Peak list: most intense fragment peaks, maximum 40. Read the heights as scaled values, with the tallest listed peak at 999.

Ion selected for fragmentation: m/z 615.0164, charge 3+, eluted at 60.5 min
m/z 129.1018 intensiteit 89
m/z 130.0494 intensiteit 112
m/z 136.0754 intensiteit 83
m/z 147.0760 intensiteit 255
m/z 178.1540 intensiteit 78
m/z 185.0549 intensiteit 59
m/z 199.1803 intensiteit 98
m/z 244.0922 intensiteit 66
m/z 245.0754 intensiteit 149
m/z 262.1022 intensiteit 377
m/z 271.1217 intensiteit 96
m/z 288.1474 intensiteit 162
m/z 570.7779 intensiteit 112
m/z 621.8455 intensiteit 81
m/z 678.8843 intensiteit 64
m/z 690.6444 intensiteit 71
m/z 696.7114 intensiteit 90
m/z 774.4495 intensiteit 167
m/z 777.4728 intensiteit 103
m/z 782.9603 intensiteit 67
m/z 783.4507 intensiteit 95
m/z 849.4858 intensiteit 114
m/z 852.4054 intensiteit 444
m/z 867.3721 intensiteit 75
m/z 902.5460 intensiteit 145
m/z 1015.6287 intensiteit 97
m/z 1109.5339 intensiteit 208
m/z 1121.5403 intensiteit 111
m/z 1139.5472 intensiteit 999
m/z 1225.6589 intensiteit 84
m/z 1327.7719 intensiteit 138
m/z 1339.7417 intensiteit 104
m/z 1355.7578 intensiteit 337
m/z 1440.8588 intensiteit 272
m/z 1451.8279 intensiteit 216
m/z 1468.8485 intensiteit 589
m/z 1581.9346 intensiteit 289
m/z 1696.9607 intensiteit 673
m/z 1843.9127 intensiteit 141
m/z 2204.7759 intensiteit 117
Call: LIYRDLKPENLLIDQ
How sure: near certain
Elemental formula: C84H139N21O25
Theoretical neutral mass: 1842.0251 Da
Precursor mass error: +1.2 ppm
Share of listed intensity explained: 55%
Bond coverage: 7 of 14
From protein: cAMP-dependent protein kinase catalytic subunit alpha (PRKACA, P00517)
Species: Bos taurus
Observed mass: 1842.027 Da
Order not fixed by the main ion series: L1-L6, P8-N10
Marked peaks: 1696.9607 is b14, 1468.8485 is b12, 262.1022 is y2, 1355.7578 is b11, 1581.9346 is b13, 1440.8588 is a12, 147.0760 is y1, 1451.8279 is b12-17, 774.4495 is b6, 245.0754 is y2-17, 902.5460 is b7, 1327.7719 is a11, 130.0494 is y1-17, 199.1803 is a2, 1225.6589 is b10-17, 136.0754 is immonium Y, 621.8455 is b10^2, 782.9603 is b13-17^2, 244.0922 is y2-18

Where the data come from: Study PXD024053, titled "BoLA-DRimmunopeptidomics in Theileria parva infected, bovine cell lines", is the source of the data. Organism of origin: Bos taurus. Digestion: none; peptides measured without protease treatment.